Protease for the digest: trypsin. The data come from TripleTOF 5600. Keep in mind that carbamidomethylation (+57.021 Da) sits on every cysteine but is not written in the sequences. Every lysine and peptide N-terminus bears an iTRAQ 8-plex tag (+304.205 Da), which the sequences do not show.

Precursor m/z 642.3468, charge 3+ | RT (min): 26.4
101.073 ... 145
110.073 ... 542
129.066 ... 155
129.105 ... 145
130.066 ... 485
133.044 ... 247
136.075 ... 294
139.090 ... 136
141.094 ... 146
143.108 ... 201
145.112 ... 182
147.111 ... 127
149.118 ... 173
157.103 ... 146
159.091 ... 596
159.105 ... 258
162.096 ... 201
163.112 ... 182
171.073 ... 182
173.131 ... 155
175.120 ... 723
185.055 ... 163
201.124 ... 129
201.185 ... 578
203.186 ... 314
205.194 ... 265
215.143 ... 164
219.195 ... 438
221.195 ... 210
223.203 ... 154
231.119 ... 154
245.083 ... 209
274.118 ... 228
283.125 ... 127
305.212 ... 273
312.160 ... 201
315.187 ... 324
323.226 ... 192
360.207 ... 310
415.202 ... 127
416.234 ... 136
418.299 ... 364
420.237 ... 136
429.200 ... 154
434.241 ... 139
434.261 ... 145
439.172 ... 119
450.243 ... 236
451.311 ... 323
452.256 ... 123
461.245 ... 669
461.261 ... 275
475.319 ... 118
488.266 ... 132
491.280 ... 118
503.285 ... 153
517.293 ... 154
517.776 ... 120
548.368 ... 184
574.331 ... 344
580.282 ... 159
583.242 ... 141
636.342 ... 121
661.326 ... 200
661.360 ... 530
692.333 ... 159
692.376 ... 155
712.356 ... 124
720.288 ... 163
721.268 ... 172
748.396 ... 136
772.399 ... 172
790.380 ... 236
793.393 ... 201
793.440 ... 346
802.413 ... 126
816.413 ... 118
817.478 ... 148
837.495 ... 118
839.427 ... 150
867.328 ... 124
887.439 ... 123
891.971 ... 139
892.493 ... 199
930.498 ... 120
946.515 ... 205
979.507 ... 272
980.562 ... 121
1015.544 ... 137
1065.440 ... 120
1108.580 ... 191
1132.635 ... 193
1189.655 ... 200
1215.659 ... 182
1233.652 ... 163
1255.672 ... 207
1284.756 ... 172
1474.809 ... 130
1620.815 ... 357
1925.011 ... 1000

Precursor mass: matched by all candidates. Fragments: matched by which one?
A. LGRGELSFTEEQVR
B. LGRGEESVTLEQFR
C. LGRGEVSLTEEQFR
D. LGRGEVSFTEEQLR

LGRGEESVTLEQFR, labeled B. b and y ions that find a matching peak: 5 for A, 13 for B, 6 for C and 5 for D.

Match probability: 99%
Peak annotations: y1 (175.120), y3 (450.243), y5 (692.376), y7 (892.493), y8 (979.507), y9 (1108.580), b1 (418.299), b2 (475.319), b5 (817.478), b6 (946.515), b7^2 (517.293), b8 (1132.635), b9 (1233.652), b7-18 (1015.544), b9-18 (1215.659), b12-18^2 (793.440), prec-18^3 (636.342), intact tag (305.212)